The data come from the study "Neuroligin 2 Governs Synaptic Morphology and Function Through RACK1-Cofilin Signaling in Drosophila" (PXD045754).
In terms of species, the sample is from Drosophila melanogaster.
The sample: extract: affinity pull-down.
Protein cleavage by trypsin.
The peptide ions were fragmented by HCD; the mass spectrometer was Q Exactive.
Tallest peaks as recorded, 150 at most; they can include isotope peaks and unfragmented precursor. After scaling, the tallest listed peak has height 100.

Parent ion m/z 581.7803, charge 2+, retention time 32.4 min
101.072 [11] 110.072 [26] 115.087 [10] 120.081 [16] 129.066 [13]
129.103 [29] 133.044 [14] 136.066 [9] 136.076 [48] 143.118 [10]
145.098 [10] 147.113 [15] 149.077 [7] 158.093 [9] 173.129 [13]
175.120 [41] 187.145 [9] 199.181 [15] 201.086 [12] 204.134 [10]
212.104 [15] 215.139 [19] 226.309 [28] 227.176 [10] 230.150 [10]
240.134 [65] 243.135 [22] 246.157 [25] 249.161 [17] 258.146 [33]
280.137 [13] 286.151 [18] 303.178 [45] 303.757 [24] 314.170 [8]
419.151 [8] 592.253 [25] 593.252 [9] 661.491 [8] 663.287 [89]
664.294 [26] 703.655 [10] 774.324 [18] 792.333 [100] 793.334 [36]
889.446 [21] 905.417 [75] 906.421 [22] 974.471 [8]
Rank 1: GSILEAC[+57.0215]EQR
Confidence: secure
Molecular formula: C46H79N15O18S; Explained intensity: 64%; Bonds covered: 6 of 9; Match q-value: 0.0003; Source protein: GH09802p (MESK2, Q9GU50); Organism: Drosophila melanogaster; Measured neutral mass: 1161.546 Da
Ion assignments:
ion	m/z
Q immonium	101.072
C(cam) immonium	133.044
y1-NH3	158.093
y1	175.120
int IL-CO	199.181
int EA	201.086
int LE-CO	215.139
int IL	227.176
a3	230.150
b3-H2O	240.134
int LE	243.135
b3	258.146
y2-NH3	286.151
y2	303.178
int LEA	314.170
y4	592.253
y4 isotope	593.252
y5	663.287
y5 isotope	664.294
y6-H2O	774.324
y6	792.333
y6 isotope	793.334
y7	905.417
y7 isotope	906.421